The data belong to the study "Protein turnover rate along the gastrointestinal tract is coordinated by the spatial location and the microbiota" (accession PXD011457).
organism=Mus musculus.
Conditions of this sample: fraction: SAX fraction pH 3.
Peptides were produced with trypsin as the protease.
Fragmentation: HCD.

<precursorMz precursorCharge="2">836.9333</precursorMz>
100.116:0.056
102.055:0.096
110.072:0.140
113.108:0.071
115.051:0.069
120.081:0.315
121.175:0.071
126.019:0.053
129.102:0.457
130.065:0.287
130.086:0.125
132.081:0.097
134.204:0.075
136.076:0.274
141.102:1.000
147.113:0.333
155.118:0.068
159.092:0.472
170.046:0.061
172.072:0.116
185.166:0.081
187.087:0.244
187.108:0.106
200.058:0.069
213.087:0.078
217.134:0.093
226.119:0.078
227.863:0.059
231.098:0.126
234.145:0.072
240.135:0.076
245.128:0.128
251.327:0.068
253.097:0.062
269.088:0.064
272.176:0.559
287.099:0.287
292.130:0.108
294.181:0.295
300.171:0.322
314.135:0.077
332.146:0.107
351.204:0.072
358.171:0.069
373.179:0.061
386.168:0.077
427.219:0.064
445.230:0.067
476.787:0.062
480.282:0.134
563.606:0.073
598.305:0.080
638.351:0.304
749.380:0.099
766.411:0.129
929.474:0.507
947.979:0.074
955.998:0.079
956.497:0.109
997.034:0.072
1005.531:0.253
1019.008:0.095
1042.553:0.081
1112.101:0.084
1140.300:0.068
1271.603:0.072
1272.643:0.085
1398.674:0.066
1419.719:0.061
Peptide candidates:
* LWTETIYQSASVFK (0.99)
PTMs: none; Calculated monoisotopic mass: 1671.8508 Da; Cleavages seen: 9 of 13; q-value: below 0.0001; Source protein: SEC14-like protein 1 (Sec14l1, A8Y5H7); Taxon: Mus musculus; Neutral mass: 1671.852 Da
Explained peaks: 147.113: y1; 294.181: y2; 480.282: y4; 638.351: y6; 766.411: y7; 929.474: y8; 1042.553: y9; 1272.643: y11; 300.171: b2; 129.102: y1-H2O; 130.086: y1-NH3; 749.380: y7-NH3; 272.176: a2; 314.135: internal-TET-H2O; 332.146: internal-TET; 445.230: internal-TETI; 102.055: imm E; 120.081: imm F; 136.076: imm Y; 159.092: imm W